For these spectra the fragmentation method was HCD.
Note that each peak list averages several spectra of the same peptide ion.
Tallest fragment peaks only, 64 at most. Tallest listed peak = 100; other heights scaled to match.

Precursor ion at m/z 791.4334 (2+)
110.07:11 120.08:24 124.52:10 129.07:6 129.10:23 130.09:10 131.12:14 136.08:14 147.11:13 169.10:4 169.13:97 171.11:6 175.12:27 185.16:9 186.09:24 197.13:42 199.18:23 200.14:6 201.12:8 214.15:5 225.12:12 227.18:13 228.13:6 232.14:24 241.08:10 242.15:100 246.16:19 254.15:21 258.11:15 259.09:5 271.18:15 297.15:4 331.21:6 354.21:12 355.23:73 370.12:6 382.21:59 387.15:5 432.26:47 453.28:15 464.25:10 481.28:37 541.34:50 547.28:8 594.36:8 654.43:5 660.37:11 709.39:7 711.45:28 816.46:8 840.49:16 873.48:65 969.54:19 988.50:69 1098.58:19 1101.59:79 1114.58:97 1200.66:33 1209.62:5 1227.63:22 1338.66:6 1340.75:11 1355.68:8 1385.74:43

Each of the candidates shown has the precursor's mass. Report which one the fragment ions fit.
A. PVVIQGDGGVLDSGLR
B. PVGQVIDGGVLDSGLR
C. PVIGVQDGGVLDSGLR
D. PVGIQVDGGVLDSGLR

It's B: PVGQVIDGGVLDSGLR.

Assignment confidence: 0.99
Matched peaks:
169.13 → a2
171.11 → internal-GL
175.12 → y1
186.09 → internal-GQ
197.13 → b2
200.14 → internal-QV-CO
228.13 → internal-QV
254.15 → b3
271.18 → y2-NH3
354.21 → a4
382.21 → b4
432.26 → y4
453.28 → a5
464.25 → b5-NH3
481.28 → b5
547.28 → y5
594.36 → b6
660.37 → y6
709.39 → b7
816.46 → y8
873.48 → y9
988.50 → y10
1101.59 → y11
1200.66 → y12
1385.74 → y14